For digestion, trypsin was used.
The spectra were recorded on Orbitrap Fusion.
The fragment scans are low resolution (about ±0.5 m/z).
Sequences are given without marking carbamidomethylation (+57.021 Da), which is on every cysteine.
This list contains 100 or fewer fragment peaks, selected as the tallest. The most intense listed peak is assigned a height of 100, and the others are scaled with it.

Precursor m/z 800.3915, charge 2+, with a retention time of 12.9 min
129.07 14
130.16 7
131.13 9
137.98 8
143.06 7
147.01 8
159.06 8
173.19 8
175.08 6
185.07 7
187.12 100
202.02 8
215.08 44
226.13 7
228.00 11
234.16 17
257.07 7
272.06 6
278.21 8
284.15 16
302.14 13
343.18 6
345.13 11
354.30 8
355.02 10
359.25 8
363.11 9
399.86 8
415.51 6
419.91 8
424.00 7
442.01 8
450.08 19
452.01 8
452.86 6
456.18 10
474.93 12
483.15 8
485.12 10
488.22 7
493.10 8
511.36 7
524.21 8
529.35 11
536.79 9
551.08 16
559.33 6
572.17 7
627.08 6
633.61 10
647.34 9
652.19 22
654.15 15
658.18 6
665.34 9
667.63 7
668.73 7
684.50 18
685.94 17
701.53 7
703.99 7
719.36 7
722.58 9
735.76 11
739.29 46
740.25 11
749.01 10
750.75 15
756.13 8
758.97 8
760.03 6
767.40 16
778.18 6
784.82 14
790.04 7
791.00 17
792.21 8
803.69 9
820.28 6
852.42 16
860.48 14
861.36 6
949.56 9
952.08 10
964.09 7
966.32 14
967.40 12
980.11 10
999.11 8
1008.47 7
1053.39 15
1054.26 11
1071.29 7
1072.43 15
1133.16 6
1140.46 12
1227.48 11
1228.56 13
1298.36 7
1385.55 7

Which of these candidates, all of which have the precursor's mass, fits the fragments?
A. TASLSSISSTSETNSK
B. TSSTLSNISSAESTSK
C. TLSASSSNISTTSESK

Answer: C
Matched b and y ions per candidate: 7 for A, 3 for B and 17 for C.

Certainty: 99%
What each peak is:
* 147.01 = y1
* 234.16 = y2
* 363.11 = y3
* 450.08 = y4
* 551.08 = y5
* 652.19 = y6
* 739.29 = y7
* 852.42 = y8
* 966.32 = y9
* 1053.39 = y10
* 1140.46 = y11
* 1227.48 = y12
* 1385.55 = y14
* 215.08 = b2
* 302.14 = b3
* 861.36 = b9
* 129.07 = y1-H2O
* 284.15 = b3-H2O
* 187.12 = a2
* 345.13 = a4 or y3-H2O
* 740.25 = y7 isotope
* 1054.26 = y10 isotope